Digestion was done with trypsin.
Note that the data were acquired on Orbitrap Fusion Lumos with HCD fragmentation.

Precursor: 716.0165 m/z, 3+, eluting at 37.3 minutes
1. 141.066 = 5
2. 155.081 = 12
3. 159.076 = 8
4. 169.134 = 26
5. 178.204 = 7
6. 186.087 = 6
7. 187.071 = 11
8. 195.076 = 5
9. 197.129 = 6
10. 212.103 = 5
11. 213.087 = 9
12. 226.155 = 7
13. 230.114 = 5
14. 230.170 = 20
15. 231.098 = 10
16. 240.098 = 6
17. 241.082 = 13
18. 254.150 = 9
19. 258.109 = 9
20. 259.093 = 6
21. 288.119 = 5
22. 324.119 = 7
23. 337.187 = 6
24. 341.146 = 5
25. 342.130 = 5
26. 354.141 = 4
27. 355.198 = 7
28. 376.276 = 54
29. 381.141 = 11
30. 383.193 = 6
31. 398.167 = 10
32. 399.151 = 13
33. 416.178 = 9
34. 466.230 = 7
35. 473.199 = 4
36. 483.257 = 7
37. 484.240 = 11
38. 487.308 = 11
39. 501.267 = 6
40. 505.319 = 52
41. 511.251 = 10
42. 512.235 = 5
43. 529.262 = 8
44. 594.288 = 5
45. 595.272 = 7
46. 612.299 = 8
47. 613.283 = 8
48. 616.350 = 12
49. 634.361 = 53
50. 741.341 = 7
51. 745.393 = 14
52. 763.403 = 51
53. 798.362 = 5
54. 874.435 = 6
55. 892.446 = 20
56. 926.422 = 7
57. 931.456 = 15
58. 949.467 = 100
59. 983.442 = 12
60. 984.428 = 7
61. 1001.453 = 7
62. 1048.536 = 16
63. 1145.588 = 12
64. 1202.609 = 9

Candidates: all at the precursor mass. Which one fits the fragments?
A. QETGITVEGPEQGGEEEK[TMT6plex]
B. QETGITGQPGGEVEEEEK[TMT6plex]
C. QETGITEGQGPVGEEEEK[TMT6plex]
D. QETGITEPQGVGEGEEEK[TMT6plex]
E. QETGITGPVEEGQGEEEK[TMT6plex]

C.

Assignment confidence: confident
What each peak is:
  376.276 y(1)
  505.319 y(2)
  634.361 y(3)
  763.403 y(4)
  892.446 y(5)
  949.467 y(6)
  1048.536 y(7)
  1145.588 y(8)
  1202.609 y(9)
  258.109 b(2)
  416.178 b(4)
  529.262 b(5)
  1001.453 b(10)
  487.308 y(2)-H2O
  616.350 y(3)-H2O
  745.393 y(4)-H2O
  874.435 y(5)-H2O
  931.456 y(6)-H2O
  466.230 y(6)-H2O²⁺
  240.098 b(2)-H2O
  241.082 b(2)-NH3
  341.146 b(3)-H2O
  342.130 b(3)-NH3
  398.167 b(4)-H2O
  399.151 b(4)-NH3
  511.251 b(5)-H2O
  512.235 b(5)-NH3
  612.299 b(6)-H2O
  613.283 b(6)-NH3
  741.341 b(7)-H2O
  798.362 b(8)-H2O
  926.422 b(9)-H2O
  983.442 b(10)-H2O
  984.428 b(10)-NH3
  230.114 a(2)
  501.267 a(5)
  141.066 int TG-H2O
  155.081 int GP
  159.076 int TG
  169.134 int PV-CO
  186.087 int GQ
  187.071 int EG
  197.129 int PV
  213.087 int ET-H2O
  231.098 int ET
  254.150 int GPV
  259.093 int EE
  288.119 int ETG
  383.193 int PVGE
  230.170 whole tag